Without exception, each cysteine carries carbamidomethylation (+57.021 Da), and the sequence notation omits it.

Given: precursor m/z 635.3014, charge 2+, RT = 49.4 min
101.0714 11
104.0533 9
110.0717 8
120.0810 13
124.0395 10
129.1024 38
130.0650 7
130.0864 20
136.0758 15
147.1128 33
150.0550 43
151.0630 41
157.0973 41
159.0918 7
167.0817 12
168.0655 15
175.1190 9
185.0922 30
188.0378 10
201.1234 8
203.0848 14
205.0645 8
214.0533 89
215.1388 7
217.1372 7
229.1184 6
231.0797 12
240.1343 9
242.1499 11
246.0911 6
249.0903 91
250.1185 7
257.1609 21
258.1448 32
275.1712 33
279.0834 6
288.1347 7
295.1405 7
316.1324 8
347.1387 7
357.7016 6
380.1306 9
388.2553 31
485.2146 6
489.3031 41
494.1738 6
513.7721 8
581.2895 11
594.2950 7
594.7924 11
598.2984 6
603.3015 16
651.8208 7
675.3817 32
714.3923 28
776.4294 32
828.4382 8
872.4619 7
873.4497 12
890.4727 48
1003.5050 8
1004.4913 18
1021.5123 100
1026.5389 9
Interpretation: TM(ox)MNTWTLQK
Match probability: 99%
Could also be: nothing close
Calculated mass: 1268.5893 Da
Intensity explained: 61%
Cleavages seen: 8 of 9
Residues the ladder does not order: T1-M2
Matched peaks: 147.11 y1, 275.17 y2, 388.26 y3, 489.30 y4, 675.38 y5, 776.43 y6, 890.47 y7, 1021.51 y8, 249.09 b2, 380.13 b3, 494.17 b4, 129.10 y1-H2O, 130.09 y1-NH3, 257.16 y2-H2O, 258.14 y2-NH3, 872.46 y7-H2O, 873.45 y7-NH3, 1003.51 y8-H2O, 1004.49 y8-NH3, 185.09 b2-CH4SO, 231.08 b2-H2O, 316.13 b3-CH4SO, 603.30 precursor-CH4SO²⁺, 215.14 int. TL, 242.15 int. LQ, 246.09 int. MN, 279.08 int. M(ox)M, 288.13 int. TW, 347.14 int. MNT, 101.07 Q immonium, 104.05 M immonium, 159.09 W immonium

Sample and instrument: Derived from Homo sapiens. Sample details: material: bladder tissue; method: LC-MS/MS, Q Exactive HF. The sample was digested using trypsin. Fragmentation technique: HCD.